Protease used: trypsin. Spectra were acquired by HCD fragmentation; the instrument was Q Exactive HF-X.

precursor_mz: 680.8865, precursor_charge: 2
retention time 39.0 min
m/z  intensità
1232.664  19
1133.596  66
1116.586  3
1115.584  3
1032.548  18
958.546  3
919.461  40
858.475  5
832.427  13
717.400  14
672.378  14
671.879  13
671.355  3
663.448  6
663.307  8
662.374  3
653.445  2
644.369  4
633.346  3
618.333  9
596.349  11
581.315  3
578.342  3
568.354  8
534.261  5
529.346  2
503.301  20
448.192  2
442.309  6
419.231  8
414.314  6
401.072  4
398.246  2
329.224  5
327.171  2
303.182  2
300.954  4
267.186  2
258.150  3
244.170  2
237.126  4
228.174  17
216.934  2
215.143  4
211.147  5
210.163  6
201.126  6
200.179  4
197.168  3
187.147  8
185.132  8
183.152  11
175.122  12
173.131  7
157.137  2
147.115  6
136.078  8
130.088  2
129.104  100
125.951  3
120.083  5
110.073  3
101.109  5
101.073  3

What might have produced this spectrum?
KVTLSDVDSLQR (confident, 99%)

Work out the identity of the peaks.
immonium Q = 101.07, a(1) = 101.11, int(VT-CO) = 173.13, y(1) = 175.12, int(TL-CO) = 187.15, a(2) = 200.18, int(VT) = 201.13, b(2)-H2O = 210.16, b(2)-NH3 = 211.15, int(TL) = 215.14, b(2) = 228.17, y(2) = 303.18, b(3) = 329.22, a(4) = 414.31, b(4) = 442.31, y(4) = 503.30, b(5) = 529.35, y(5) = 618.33, b(6) = 644.37, precursor-H2O++ = 671.88, precursor-NH3++ = 672.38, y(6) = 717.40, y(7) = 832.43, b(8) = 858.48, y(8) = 919.46, y(9) = 1032.55, y(10)-H2O = 1115.58, y(10)-H2O 13C = 1116.59, y(10) = 1133.60, y(11) = 1232.66

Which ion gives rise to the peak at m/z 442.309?
The ion b(4) accounts for m/z 442.309: the first 4 residues (KVTL), charge 1+.

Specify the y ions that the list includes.
y1, y2, y4, y5, y6, y7, y8, y9, y10 and y11.

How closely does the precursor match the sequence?
Error in ppm: +16.6 (calculated m/z 680.8752).